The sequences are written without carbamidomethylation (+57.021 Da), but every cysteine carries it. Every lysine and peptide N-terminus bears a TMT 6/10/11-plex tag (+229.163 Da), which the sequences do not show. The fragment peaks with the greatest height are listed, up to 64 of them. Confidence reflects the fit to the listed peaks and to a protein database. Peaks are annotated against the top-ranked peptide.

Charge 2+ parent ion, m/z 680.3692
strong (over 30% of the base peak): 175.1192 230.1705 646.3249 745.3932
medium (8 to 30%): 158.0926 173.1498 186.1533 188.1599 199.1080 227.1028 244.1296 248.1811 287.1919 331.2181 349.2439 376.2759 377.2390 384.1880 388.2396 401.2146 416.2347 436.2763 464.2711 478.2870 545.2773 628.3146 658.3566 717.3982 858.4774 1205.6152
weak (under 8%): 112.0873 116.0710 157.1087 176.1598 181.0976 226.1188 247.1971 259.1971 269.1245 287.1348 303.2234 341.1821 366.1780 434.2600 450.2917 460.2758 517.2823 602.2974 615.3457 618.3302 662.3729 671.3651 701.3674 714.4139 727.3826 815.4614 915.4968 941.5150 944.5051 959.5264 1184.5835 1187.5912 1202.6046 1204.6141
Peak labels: y1 +R at 175.1192 | y3 +PE at 401.2146 | y5 +LT at 615.3457 | y6 +V at 714.4139 | y7 +T at 815.4614 | y8 +E at 944.5051 | b1 +G at 287.1919 | b2 +E at 416.2347 | b3 +E at 545.2773 | b4 +T at 646.3249 | b5 +V at 745.3932 | b6 +L at 858.4774 | b7 +T at 959.5264 | y1-18 at 157.1087 | y1-17 at 158.0926 | y2-17 at 287.1348 | y3-17 at 384.1880 | b4-18 at 628.3146 | b5-18 at 727.3826 | b7-18 at 941.5150 | a1 at 259.1971 | a2 at 388.2396 | a3 at 517.2823 | a4 at 618.3302 | a5 at 717.3982 | prec-18(2+) at 671.3651 | int(TP-18) at 181.0976 | int(TP) at 199.1080 | int(PE) at 227.1028 | imm. R-17 at 112.0873 | intact tag at 230.1705
Assignment: GEETVLTPER
Estimated confidence: 0.99
Competing matches: none close
Formula: C55[13C]4H99N14[15N]O21 | Theoretical neutral mass: 1358.7244 Da | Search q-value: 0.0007 | Precursor neutral mass: 1358.724 Da | Stretches of unproven order: P8-E9

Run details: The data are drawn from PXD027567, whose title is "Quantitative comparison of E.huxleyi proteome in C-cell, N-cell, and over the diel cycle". The sample was obtained from Emiliania huxleyi. Protein digestion was performed with trypsin. Acquisition details: instrument Q Exactive HF, fragmentation HCD.